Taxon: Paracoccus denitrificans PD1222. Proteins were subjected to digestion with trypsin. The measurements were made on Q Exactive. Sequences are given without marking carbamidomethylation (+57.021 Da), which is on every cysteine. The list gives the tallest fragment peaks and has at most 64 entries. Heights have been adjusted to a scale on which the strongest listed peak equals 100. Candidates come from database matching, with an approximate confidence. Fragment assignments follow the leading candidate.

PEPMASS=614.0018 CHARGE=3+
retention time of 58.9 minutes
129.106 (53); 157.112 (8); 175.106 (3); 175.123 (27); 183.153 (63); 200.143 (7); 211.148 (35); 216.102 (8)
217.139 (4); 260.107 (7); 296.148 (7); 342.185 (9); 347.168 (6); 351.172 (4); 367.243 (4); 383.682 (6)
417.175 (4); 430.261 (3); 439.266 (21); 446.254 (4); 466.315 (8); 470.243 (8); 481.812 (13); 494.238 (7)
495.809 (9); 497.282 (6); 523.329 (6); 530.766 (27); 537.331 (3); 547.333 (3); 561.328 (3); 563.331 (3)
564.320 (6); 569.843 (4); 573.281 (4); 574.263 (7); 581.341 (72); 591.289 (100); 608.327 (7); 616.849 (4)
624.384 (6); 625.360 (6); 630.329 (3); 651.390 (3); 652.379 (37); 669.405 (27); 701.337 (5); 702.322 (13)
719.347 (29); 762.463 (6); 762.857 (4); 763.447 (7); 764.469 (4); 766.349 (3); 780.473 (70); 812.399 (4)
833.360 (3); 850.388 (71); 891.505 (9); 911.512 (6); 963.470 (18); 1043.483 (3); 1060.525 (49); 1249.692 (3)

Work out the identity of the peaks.
175.123  b_3-H2O++
260.107  int. MQ
296.148  y_5++
342.185  int. PIM
347.168  y_3
351.172  y_6-H2O++
367.243  b_3
417.175  int. PFGD
430.261  b_8-H2O++
439.266  b_8++
466.315  b_4
470.243  int. PIMQ
494.238  y_4
495.809  b_9++
530.766  y_9++
561.328  b_10++
563.331  b_5-H2O
564.320  b_5-NH3
573.281  y_5-H2O
574.263  y_5-NH3
581.341  b_5
591.289  y_5
608.327  p-NH3+++
616.849  b_11-NH3++
624.384  a_6
625.360  b_11++
630.329  y_11++
652.379  b_6
701.337  y_6-H2O
702.322  y_6-NH3
719.347  y_6
762.463  b_7-H2O
763.447  b_7-NH3
780.473  b_7
833.360  y_7-NH3
850.388  y_7
963.470  y_8
1060.525  y_9

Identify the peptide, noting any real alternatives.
{"RPLVDAKPIMQPFGDR": 0.99}